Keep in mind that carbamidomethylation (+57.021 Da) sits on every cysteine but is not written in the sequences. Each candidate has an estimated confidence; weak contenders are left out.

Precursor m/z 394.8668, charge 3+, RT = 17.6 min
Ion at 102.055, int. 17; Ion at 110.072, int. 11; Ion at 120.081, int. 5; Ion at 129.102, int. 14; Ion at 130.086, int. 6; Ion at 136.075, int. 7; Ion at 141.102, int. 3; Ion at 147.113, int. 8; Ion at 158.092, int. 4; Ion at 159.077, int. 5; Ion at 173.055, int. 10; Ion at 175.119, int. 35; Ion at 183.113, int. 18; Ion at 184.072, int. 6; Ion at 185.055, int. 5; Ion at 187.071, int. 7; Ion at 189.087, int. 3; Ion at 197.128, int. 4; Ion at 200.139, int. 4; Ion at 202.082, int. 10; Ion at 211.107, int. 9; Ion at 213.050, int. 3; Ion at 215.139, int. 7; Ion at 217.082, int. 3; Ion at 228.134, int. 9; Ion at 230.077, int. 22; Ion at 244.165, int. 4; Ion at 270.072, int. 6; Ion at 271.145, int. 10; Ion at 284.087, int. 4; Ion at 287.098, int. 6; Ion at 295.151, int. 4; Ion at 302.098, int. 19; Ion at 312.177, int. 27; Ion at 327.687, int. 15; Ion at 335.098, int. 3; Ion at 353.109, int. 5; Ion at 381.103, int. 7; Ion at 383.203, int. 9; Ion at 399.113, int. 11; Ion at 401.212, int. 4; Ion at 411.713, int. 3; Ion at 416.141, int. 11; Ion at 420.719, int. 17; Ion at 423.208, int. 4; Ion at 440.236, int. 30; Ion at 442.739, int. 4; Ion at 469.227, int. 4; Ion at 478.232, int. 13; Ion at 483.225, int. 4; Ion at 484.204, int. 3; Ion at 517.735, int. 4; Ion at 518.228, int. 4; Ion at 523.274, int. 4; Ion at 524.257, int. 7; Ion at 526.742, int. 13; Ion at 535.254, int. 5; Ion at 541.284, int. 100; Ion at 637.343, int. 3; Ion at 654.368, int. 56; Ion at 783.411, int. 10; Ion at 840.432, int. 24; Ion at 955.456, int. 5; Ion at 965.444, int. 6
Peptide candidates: {"LNN[Deamidated]GEITQHR": "secure"}
PTMs: deamidation on N3; Error: -0.3 ppm; Matched intensity: 79%; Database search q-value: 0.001; Protein match: C4b-binding protein alpha chain (C4BPA, P04003); Location: 370-379; Measured neutral mass: 1181.579 Da
Explained peaks: Imm-E at 102.055, Imm-H at 110.072, y1-NH3 at 158.092, int. GE-CO at 159.077, int. N[Deamidated]G at 173.055, y1 at 175.119, int. GE at 187.071, int. IT-H2O at 197.128, a2 at 200.139, int. NN[Deamidated]-CO at 202.082, b2-NH3 at 211.107, int. IT at 215.139, b2 at 228.134, int. NN[Deamidated] at 230.077, y4 2+ at 271.145, int. N[Deamidated]GE-H2O at 284.087, int. NN[Deamidated]G at 287.098, y2-NH3 at 295.151, int. N[Deamidated]GE at 302.098, y2 at 312.177, y5 2+ at 327.687, y6-H2O 2+ at 383.203, y7-H2O 2+ at 411.713, int. NN[Deamidated]GE at 416.141, y7 2+ at 420.719, y3-NH3 at 423.208, y3 at 440.236, y8-H2O 2+ at 469.227, y8 2+ at 478.232, y4-H2O at 523.274, y4-NH3 at 524.257, y9-NH3 2+ at 526.742, y9 2+ at 535.254, y4 at 541.284, y5-NH3 at 637.343, y5 at 654.368, y6 at 783.411, y7 at 840.432, y8 at 955.456

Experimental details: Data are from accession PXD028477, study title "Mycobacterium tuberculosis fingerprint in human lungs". Species in the dataset: Homo sapiens and Mycobacterium tuberculosis H37Rv. Recorded for this sample: material: exhaled breath condensate; extract: total protein, trypsin digest. The proteins had been digested by trypsin. The experiment used Q Exactive HF-X as its mass spectrometer.